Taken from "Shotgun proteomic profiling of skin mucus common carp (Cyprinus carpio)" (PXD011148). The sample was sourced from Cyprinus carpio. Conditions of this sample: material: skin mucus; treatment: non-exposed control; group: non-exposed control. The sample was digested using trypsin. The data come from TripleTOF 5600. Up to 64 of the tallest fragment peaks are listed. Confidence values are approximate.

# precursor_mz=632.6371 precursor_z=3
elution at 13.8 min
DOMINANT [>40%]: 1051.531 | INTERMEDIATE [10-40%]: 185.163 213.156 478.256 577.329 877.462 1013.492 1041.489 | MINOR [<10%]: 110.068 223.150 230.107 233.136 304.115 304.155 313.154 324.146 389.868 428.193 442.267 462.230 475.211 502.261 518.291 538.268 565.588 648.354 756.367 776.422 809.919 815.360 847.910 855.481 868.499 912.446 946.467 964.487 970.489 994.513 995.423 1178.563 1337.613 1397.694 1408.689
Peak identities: 462.230 [y4]; 756.367 [b7]; 912.446 [b9]; 1041.489 [b10]; 1178.563 [b11]; 1013.492 [a10]; 110.068 [H immonium]
Putative IDs: {"RGELNEGVGEHQQPSMK": "90%"}
Chemical formula: C77H126N26O28S | Calculated monoisotopic mass: 1894.8956 Da | Precursor error: -3.2 ppm | Matched intensity: 14% | Bond coverage: 5 of 16